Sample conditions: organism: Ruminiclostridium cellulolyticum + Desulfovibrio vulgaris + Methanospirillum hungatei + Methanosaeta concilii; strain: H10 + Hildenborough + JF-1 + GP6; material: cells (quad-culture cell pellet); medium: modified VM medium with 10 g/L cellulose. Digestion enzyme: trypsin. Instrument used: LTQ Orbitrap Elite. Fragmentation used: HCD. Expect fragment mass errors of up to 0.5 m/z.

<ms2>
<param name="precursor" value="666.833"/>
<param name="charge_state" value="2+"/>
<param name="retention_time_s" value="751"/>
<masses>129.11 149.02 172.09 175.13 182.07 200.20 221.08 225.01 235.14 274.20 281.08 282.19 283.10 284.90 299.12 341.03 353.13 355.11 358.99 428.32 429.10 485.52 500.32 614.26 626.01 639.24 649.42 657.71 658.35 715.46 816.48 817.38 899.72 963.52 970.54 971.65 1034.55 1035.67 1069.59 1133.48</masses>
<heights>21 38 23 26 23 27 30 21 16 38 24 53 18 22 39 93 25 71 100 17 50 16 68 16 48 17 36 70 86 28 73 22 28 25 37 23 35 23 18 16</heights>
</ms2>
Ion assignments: 175.13 [y1 +R] | 274.20 [y2 +V] | 500.32 [y4 +PE] | 614.26 [y5 +N] | 715.46 [y6 +T] | 816.48 [y7 +T] | 963.52 [y8 +M(+15.99)] | 1034.55 [y9 +A] | 1133.48 [y10 +V] | 200.20 [b2 +QA] | 299.12 [b3 +V] | 182.07 [b2-H2O] | 281.08 [b3-H2O] | 282.19 [b3-NH3] | 353.13 [b4-NH3] | 172.09 [a2] | 657.71 [precursor-H2O++] | 817.38 [y7 isotope] | 1035.67 [y9 isotope]
ID: QAVAM(+15.99)TTNPEVR
How sure: 99%
Chemical formula: C54H93N17O20S
Bonds covered: 9 of 11
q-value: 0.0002
Source protein: Rubrerythrin diiron-binding domain-containing protein (DVU_2398, Q729F3)
Location: 27-38
Precursor neutral mass: 1331.651 Da
Order taken from the database: Q1-A2, P9-E10